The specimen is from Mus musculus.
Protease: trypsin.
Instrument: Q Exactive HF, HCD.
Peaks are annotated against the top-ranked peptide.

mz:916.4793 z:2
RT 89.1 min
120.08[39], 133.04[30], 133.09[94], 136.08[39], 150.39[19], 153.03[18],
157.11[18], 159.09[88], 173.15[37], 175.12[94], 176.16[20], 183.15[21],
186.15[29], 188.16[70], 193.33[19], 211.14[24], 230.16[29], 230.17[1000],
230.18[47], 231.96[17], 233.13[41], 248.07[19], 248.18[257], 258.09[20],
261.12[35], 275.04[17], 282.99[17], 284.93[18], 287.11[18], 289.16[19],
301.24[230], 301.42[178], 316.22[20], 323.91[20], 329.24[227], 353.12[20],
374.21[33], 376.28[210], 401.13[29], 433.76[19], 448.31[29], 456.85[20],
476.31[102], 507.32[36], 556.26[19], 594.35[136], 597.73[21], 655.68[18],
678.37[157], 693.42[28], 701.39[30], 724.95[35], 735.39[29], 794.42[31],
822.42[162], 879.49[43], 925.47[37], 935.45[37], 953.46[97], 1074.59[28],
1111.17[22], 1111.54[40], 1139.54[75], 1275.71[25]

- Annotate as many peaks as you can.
  376.28 [y1 +K(+229.16)], 507.32 [y2 +M], 594.35 [y3 +S], 693.42 [y4 +V], 879.49 [y5 +W], 329.24 [b1 +(+229.16)-V], 476.31 [b2 +F], 678.37 [b4 +SD], 735.39 [b5 +G], 822.42 [b6 +S], 953.46 [b7 +M], 1139.54 [b8 +W], 935.45 [b7-18], 301.24 [a1], 448.31 [a2], 794.42 [a6], 925.47 [a7], 1111.54 [a8], 120.08 [imm. F], 159.09 [imm. W], 230.17 [intact tag]

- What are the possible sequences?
  #1 (+229.16)-VFSDGSMWVSMK(+229.16) (confidence 99%)

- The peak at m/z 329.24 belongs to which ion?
  The peak at m/z 329.24 is b1: the first residue (V), charge 1+.

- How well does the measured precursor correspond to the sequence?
  The computed m/z is 916.4780; the error is therefore +1.4 ppm.